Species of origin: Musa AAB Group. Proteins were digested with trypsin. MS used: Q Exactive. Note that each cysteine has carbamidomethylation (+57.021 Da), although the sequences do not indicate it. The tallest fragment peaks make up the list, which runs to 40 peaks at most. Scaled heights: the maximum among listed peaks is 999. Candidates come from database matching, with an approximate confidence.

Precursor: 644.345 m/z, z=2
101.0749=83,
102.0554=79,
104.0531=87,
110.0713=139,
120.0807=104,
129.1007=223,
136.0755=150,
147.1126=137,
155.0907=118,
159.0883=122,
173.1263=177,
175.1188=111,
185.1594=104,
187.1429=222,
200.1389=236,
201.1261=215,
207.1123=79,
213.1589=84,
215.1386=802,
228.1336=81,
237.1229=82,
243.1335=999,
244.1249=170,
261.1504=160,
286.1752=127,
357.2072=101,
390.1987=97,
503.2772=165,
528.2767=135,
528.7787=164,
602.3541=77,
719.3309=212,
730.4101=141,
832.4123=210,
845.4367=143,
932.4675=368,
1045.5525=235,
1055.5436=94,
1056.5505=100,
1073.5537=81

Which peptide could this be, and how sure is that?
LEISDGAVLENK (99%)

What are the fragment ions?
147.1126  y1
390.1987  y3
503.2772  y4
602.3541  y5
730.4101  y7
845.4367  y8
932.4675  y9
1045.5525  y10
243.1335  b2
129.1007  y1-H2O
215.1386  a2
213.1589  int VL
228.1336  int GAV
102.0554  imm(E)

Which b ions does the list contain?
b2.

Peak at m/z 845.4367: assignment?
You are looking at y8 at m/z 845.4367, which corresponds to the last 8 residues (DGAVLENK), charge 1+.

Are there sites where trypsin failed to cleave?
It has none.

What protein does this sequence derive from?
UTP--glucose-1-phosphate uridylyltransferase (GSMUA_243010.1, A0A8D6ZUD3, Musa acuminata), residues 473 to 484 (not unique: other genes encoding it, 2).